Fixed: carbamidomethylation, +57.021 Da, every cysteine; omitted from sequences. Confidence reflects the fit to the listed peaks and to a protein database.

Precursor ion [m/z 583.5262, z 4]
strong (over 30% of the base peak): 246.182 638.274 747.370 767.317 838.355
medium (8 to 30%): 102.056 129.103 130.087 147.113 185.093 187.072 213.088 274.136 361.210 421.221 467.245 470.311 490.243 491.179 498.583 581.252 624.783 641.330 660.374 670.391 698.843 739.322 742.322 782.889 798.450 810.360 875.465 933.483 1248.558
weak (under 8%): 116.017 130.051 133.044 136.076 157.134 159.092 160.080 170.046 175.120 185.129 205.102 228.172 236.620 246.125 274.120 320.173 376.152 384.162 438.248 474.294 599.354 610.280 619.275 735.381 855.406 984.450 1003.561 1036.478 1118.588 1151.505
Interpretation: RYTCGEAPDYDKSQWLDVK (prob. 0.99)
Modified residues: only the fixed ones | Formula: C102H151N27O34S | Calculated monoisotopic mass: 2330.0637 Da | Precursor error: +5.1 ppm | Share of listed intensity explained: 74% | Bond coverage: 16 of 18 | Species: Bos taurus | Precursor neutral mass: 2330.076 Da | Order not fixed by the main ion series: R1-Y2, S13-Q14
Annotation: 147.113 y1, 246.182 y2, 361.210 y3, 474.294 y4, 660.374 y5, 875.465 y7, 1003.561 y8, 1118.588 y9, 641.330 y10^2, 698.843 y11^2, 747.370 y12^2, 498.583 y12^3, 782.889 y13^2, 320.173 b2, 421.221 b3, 581.252 b4, 638.274 b5, 767.317 b6, 384.162 b6^2, 838.355 b7, 129.103 y1-H2O, 130.087 y1-NH3, 228.172 y2-H2O, 610.280 a5, 739.322 a6, 810.360 a7, 185.093 internal-PD-CO, 187.072 internal-GE, 213.088 internal-PD, 376.152 internal-PDY, 491.179 internal-PDYD, 619.275 internal-PDYDK, 102.056 immonium E, 133.044 immonium C(cam), 136.076 immonium Y, 159.092 immonium W

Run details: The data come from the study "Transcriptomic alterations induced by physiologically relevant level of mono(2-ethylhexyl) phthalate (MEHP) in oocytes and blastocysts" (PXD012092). The biological material was derived from Bos taurus. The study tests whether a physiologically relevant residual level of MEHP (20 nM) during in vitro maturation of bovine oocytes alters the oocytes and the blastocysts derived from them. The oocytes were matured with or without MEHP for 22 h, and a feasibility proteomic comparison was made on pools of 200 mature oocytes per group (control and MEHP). Recorded for this sample: material: in vitro matured oocytes (pool of 200). The proteins were cleaved with trypsin. Instrument: Q Exactive.